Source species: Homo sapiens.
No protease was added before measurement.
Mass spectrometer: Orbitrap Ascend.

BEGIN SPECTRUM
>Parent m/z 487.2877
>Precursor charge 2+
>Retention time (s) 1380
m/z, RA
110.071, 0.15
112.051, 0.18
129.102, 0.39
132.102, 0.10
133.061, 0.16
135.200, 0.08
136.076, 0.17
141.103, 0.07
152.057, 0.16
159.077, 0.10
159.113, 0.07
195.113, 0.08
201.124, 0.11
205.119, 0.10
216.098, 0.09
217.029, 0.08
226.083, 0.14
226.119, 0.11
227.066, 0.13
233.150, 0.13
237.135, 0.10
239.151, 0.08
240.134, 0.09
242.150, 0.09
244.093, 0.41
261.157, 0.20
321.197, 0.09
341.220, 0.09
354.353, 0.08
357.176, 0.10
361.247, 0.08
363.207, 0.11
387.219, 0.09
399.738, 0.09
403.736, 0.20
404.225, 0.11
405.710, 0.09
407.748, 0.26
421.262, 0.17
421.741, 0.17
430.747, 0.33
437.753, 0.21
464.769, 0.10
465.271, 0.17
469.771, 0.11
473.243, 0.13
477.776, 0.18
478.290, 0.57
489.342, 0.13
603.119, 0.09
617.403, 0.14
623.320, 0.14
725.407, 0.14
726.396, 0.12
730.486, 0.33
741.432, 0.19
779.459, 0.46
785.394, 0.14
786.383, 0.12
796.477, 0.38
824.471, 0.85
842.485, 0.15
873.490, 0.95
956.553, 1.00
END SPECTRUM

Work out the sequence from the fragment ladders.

The 2+ precursor at m/z 487.2877 corresponds to a neutral mass of 972.561 Da.

y series, read from the C-terminus, beginning at water plus a proton (19.018):
y1 132.102: +113.084 = L/I
y2 233.150: +101.048 = T
y3 361.247: +128.097 = K
y4 489.342: +128.095 = K
y5 617.403: +128.061 = Q
y6 730.486: +113.083 = L/I
MH+ exceeds the last y ion by 243.08, corresponding to a gap, perhaps D + Q, or E + N, or G + W

b ladder, read from the N-terminal end, beginning with a proton (1.007):
b2 244.093: +243.086 = a gap, perhaps D + Q, or E + N, or G + W
b3 357.176: +113.083 = L/I
b? 741.432: +384.256 = a stretch of undetermined residues
b? 842.485: +101.053 = T
Going from the last b ion to the whole peptide (MH+ minus water): 113.07 = L/I

From these steps alone: <gap 243.086>LQKKTL. I and L are not distinguished.

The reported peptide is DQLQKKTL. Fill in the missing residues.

Gap 243.086 -> DQ (243.086)
Total: 972.560 Da calculated, 972.561 Da from the precursor.

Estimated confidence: 99%
Marked peaks: 132.10 [y1], 216.10 [a2], 226.08 [b2-H2O], 227.07 [b2-NH3], 233.15 [y2], 244.09 [b2], 357.18 [b3], 361.25 [y3], 421.26 [y7-NH3^2+], 421.74 [b7^2+], 478.29 [prec-H2O^2+], 489.34 [y4], 617.40 [y5], 730.49 [y6], 741.43 [b6], 824.47 [b7-H2O], 842.49 [b7]